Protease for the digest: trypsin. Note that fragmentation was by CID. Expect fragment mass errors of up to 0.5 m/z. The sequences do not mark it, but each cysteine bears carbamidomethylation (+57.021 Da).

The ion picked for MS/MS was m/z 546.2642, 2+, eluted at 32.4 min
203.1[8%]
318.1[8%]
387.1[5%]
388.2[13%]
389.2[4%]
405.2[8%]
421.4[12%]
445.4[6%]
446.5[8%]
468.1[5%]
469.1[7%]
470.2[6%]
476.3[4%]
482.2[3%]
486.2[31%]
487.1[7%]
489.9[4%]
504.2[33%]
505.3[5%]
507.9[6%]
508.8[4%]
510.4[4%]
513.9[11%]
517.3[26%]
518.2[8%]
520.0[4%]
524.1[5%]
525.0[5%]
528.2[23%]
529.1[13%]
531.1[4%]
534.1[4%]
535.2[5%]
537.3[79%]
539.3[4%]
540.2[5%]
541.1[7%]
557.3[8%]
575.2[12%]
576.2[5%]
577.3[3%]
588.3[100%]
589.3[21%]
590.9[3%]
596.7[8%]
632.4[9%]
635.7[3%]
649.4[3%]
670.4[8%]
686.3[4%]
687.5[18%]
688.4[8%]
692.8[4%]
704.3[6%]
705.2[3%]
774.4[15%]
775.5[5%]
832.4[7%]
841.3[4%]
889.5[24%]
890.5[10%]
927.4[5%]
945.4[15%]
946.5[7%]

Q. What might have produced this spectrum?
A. SDDSVAEQLK
Confidence in the match: confident, 99%

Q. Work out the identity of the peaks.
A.
  388.2 y3 +QLK
  517.3 y4 +E
  588.3 y5 +A
  687.5 y6 +V
  774.4 y7 +S
  889.5 y8 +D
  203.1 b2 +SD
  318.1 b3 +D
  405.2 b4 +S
  504.2 b5 +V
  575.2 b6 +A
  704.3 b7 +E
  832.4 b8 +Q
  945.4 b9 +L
  670.4 y6-17
  387.1 b4-18
  486.2 b5-18
  557.3 b6-18
  686.3 b7-18
  927.4 b9-18
  537.3 precursor-18(2+)
  389.2 y3+i
  487.1 b5-18+i
  505.3 b5+i
  518.2 y4+i
  576.2 b6+i
  589.3 y5+i
  688.4 y6+i
  705.2 b7+i
  775.5 y7+i
  890.5 y8+i
  946.5 b9+i

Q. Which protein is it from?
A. Multiphosphoryl transfer protein (fruB, P69812), residues 118 to 127.

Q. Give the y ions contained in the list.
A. y3, y4, y5, y6, y7 and y8.

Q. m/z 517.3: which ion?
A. m/z 517.3, ion y4, the last 4 residues (EQLK), charge 1+.